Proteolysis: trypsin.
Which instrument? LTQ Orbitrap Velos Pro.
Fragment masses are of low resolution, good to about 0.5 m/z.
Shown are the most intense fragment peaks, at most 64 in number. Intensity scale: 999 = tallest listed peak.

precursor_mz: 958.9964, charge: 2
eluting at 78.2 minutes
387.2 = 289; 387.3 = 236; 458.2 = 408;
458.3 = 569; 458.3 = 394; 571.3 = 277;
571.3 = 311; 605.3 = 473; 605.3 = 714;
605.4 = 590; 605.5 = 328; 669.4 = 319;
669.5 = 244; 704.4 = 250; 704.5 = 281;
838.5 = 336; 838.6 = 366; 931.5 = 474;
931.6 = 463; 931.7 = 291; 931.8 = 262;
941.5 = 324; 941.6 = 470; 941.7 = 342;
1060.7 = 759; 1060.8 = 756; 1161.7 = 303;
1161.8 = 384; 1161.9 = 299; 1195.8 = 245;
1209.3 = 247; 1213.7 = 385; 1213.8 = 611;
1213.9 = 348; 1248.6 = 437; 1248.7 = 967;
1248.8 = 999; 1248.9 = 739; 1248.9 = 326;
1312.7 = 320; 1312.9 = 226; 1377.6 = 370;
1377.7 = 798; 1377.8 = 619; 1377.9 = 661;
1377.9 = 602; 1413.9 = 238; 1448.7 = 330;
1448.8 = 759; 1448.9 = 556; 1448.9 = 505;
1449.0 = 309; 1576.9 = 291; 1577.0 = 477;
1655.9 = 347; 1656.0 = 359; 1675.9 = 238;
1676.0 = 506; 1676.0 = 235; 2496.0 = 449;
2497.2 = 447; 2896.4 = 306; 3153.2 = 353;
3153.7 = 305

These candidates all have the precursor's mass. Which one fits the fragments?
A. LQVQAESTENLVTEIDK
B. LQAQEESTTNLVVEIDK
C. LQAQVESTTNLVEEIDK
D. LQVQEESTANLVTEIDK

A, namely LQVQAESTENLVTEIDK. For the b and y ions, the match counts are 16 for A, 4 for B, 9 for C and 11 for D.

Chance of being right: 99%
Assignments: 605.3 y5, 704.5 y6, 931.5 y8, 1060.7 y9, 1161.8 y10, 1248.8 y11, 1377.7 y12, 1448.8 y13, 1577.0 y14, 1676.0 y15, 838.6 y15^2, 669.4 b6, 1213.8 b11, 1312.7 b12, 1413.9 b13, 1656.0 b15, 1195.8 b11-18